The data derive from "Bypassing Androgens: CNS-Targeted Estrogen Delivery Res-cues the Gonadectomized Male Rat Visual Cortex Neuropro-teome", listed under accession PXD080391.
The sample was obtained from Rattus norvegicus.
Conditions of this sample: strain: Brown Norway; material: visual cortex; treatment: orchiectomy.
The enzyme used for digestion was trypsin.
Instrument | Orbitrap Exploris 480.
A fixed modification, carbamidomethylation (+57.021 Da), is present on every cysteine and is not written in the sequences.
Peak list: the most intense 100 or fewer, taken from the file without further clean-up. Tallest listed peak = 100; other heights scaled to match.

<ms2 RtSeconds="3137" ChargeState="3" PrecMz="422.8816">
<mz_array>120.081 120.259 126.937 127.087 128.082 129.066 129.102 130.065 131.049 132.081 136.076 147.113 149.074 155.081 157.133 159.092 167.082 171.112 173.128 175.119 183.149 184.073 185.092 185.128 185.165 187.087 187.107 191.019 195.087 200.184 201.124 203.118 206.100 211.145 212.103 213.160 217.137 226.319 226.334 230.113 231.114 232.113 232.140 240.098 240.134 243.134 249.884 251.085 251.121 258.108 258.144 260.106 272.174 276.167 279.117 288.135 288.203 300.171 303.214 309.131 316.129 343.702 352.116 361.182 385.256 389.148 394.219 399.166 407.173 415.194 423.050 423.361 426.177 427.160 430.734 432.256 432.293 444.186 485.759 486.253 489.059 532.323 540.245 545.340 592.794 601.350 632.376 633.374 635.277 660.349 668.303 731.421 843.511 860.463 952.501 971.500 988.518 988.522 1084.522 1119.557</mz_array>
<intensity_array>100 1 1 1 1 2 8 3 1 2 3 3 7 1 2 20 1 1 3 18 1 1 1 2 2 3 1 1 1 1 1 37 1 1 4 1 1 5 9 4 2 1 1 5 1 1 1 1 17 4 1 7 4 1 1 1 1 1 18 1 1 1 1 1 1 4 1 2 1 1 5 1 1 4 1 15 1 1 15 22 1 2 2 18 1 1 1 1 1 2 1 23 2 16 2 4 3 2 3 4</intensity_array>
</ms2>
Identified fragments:
175.119 → y1+
303.214 → y2+
432.256 → y3+
545.340 → y4+
731.421 → y5+
860.463 → y6+
430.734 → y6++
988.522 → y7+
1119.557 → y8+
279.117 → b2+
407.173 → b3+
971.500 → y7-NH3+
485.759 → y7-H2O++
486.253 → y7-NH3++
251.121 → a2+
230.113 → int. QE-CO
232.113 → int. MQ-CO
240.098 → int. QE-H2O
240.134 → int. EK-H2O
243.134 → int. LE
258.108 → int. QE
258.144 → int. EK
260.106 → int. MQ
272.174 → int. WL-CO
288.135 → int. EW-CO
300.171 → int. WL
316.129 → int. EW
389.148 → int. MQE
426.177 → int. QEW-H2O
444.186 → int. QEW
120.081 → Imm-F
159.092 → Imm-W
Call: FMQEWLEKR
How sure: 99%
Modifications: none; Error: +0.2 ppm; Cleavages seen: 8 of 8; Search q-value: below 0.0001